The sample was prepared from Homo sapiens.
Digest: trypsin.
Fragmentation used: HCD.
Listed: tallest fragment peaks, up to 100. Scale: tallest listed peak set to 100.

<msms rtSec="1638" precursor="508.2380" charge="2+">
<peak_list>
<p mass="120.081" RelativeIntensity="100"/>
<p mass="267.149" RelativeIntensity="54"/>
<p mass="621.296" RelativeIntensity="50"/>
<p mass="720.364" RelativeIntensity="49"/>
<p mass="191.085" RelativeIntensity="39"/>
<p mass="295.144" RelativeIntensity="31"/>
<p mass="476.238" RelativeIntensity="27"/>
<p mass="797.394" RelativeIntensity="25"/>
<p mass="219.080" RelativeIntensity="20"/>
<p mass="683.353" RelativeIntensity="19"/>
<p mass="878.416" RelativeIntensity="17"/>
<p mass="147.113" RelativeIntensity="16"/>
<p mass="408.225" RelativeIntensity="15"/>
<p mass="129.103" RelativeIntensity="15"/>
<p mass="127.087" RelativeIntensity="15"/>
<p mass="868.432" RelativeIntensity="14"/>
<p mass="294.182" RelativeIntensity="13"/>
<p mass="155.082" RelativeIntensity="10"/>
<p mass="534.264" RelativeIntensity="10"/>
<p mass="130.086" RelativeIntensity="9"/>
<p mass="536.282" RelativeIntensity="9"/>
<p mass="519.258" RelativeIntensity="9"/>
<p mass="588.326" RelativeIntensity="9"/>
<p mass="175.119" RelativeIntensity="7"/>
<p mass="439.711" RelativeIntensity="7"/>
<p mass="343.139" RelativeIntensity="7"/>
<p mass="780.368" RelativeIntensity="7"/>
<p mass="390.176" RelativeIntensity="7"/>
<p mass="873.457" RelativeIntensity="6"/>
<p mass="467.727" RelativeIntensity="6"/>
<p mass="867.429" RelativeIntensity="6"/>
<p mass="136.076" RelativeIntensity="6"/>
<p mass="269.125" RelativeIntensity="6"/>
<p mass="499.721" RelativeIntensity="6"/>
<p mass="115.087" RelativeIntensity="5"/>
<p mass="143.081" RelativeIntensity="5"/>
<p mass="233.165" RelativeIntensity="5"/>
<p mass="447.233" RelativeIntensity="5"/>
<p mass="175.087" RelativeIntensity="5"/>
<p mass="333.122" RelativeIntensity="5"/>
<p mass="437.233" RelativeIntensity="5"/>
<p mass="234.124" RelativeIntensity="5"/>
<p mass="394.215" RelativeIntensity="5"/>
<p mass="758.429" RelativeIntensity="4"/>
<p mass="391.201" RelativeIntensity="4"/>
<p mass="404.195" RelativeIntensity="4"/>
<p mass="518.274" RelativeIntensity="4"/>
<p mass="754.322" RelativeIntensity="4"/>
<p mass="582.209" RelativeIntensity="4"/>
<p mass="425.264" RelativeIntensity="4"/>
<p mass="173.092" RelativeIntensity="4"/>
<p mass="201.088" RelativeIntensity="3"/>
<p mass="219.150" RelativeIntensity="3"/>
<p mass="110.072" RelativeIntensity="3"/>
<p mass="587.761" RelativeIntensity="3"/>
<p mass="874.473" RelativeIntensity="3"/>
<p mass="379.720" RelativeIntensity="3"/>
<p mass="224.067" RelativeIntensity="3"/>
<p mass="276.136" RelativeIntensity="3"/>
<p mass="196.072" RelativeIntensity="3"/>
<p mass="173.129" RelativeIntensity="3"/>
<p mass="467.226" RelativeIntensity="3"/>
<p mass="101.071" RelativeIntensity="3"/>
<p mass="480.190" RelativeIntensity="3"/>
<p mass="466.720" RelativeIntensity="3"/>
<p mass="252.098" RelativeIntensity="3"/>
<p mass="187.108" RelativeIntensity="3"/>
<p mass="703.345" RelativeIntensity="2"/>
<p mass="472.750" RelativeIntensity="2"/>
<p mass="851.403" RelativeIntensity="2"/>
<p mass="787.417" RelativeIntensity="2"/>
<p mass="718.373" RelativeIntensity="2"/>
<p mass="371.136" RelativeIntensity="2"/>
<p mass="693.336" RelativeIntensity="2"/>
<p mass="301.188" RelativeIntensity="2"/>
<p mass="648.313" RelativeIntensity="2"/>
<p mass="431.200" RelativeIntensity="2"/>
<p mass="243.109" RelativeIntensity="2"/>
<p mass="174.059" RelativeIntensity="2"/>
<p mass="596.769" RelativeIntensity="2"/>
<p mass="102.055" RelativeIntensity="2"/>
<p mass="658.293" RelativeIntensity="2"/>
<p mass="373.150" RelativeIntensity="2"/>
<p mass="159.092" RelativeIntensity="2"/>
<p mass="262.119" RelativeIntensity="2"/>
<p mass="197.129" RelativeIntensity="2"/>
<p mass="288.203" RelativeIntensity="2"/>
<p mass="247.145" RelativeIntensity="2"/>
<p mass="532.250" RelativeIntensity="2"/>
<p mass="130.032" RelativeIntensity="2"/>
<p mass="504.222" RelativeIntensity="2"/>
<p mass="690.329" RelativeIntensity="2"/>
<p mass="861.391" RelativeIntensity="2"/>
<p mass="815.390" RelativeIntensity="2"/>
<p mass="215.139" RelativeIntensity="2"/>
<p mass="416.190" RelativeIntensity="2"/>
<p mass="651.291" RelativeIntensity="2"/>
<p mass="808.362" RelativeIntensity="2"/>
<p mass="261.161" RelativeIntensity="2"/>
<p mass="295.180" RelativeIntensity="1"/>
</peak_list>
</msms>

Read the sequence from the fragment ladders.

The neutral mass calculated from the precursor m/z 508.2380 and charge 2+ is 1014.461 Da.

y series read C-terminus first; origin at water plus a proton (19.018):
y1 147.113: +128.095 = K
y2 294.182: +147.069 = F
y3 408.225: +114.043 = N
y4 536.282: +128.057 = Q
y5 683.353: +147.071 = F
y6 797.394: +114.041 = N
y7 868.432: +71.038 = A
From the last y ion to the intact peptide (MH+): 147.04 = M(+15.99)

b series, N-terminal end first, starting from the mass of a proton (1.007):
b2 219.080: +218.073 = a gap that may be A + M(+15.99), or M + S (this step gives no order)
b3 333.122: +114.042 = N
b4 480.190: +147.068 = F

So the match is M(ox)ANFQNFK, and its mass works out to 1014.459 Da.

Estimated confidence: high, 99%
Assignments:
- Q immonium, 101.07
- F immonium, 120.08
- y1-H2O+, 129.10
- y1-NH3+, 130.09
- y1+, 147.11
- b2-CH4SO+, 155.08
- a2+, 191.09
- b2+, 219.08
- b3-CH4SO+, 269.13
- y2+, 294.18
- b3+, 333.12
- NFQ internal, 390.18
- y3-NH3+, 391.20
- y3+, 408.23
- b4-CH4SO+, 416.19
- precursor-CH4SO++, 476.24
- b4+, 480.19
- precursor-NH3++, 499.72
- NFQN internal, 504.22
- y4-H2O+, 518.27
- y4-NH3+, 519.26
- y4+, 536.28
- b6-CH4SO+, 658.29
- y5+, 683.35
- y6-NH3+, 780.37
- y6+, 797.39
- y7-NH3+, 851.40
- y7+, 868.43